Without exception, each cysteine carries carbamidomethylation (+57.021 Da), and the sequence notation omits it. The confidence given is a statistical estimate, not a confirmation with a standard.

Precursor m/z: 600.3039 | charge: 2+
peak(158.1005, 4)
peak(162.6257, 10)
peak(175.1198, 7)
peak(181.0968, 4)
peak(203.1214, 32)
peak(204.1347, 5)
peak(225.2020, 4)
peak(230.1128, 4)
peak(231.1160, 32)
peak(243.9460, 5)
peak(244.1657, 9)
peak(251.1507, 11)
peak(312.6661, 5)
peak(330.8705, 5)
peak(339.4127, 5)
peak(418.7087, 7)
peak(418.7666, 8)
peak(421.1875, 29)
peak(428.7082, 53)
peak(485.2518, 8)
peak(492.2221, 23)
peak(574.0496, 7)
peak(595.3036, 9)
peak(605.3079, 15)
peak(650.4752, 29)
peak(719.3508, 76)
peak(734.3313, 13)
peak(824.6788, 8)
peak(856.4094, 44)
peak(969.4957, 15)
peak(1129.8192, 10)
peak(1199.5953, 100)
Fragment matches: a2 at 203.1214; y2 at 204.1347; b2 at 231.1160; int(IH) at 251.1507; y4 at 421.1875; y8++ at 428.7082; y9++ at 485.2518; y5 at 492.2221; b5 at 595.3036; y6 at 605.3079; y7 at 719.3508; y8 at 856.4094; y9 at 969.4957; precursor at 1199.5953
Top hit: MVIHNIAGCGK (0.99)
Theoretical neutral mass: 1198.5951 Da; Mass error: -1.5 ppm; Share of listed intensity explained: 76%; Backbone bonds with an ion: 7 of 10; Neutral mass: 1198.593 Da; Residues whose order the peaks leave open: M1-V2, G8-C9, G10-K11

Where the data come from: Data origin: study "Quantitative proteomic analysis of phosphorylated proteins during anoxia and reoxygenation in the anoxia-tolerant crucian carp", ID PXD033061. Sample origin: Carassius carassius. The sample: material: brain; extract: phosphopeptides (TiO2 enrichment). The peptides come from proteins digested with trypsin. MS/MS acquired on Q Exactive.